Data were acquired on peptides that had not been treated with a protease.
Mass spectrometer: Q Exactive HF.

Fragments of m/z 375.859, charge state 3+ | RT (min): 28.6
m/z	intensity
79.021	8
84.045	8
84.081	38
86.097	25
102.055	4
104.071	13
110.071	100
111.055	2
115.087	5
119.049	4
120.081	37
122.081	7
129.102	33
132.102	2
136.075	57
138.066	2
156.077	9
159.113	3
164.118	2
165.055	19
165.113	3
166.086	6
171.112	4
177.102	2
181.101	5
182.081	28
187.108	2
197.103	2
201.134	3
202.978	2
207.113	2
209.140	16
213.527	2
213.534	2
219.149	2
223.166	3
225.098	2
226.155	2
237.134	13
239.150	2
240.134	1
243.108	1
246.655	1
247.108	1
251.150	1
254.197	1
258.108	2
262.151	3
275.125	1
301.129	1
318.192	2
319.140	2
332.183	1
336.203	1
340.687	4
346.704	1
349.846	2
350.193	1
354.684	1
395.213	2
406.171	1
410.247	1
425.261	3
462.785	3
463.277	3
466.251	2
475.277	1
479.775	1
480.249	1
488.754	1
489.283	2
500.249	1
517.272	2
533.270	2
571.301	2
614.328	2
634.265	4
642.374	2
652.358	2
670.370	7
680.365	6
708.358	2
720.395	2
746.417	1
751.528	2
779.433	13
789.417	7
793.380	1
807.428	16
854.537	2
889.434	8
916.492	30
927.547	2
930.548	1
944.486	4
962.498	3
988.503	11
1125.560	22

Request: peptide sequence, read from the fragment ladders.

Precursor at m/z 375.859 and 3+, hence neutral mass 1124.555 Da.

y series from the C-terminal end, starting value H2O + H+ (19.018):
y1 182.081: +163.063 = Y
y2 319.140: +137.059 = H
y3 406.171: +87.031 = S
y5 634.265: +228.094 = maybe D + L/I, or E + V, or M + P, or N + N; order not shown
y7 889.434: +255.169 = maybe R + V; order not shown
y8 988.503: +99.069 = V
Final y -> MH+: 137.06 = H

b-ion ladder, read starting at the N-terminus, from a single proton (1.007):
b2 237.134: +236.127 = maybe H + V; order not shown
b3 336.203: +99.069 = V
b? 720.395: +384.192 = a stretch that the mass alone does not identify
b? 807.428: +87.033 = S
b? 944.486: +137.058 = H
Going from the last b ion to the whole peptide (MH+ minus water): 163.07 = Y

Across the two ladders, b 336.203 to the complement of y 634.265: 156.10 = R

Putting the steps together: HVVR[228.094]SHY. This is not a full sequence.

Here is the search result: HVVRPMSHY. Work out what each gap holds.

228.094 Da is PM, whose residues add up to 228.093.
Total: 1124.555 Da calculated, 1124.555 Da from the precursor.

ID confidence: high
Fragment matches:
imm(H)	110.071
imm(Y)	136.075
y1	182.081
SH-CO internal	197.103
a2	209.140
SH internal	225.098
b2	237.134
b4(2+)	246.655
y2-H2O	301.129
b3-H2O	318.192
y2	319.140
b3	336.203
b7-H2O(2+)	395.213
y3	406.171
b4-NH3	475.277
y5	634.265
b6	720.395
a7	779.433
b7-H2O	789.417
b7	807.428
y7	889.434
a8	916.492
b8	944.486
y8	988.503
prec	1125.560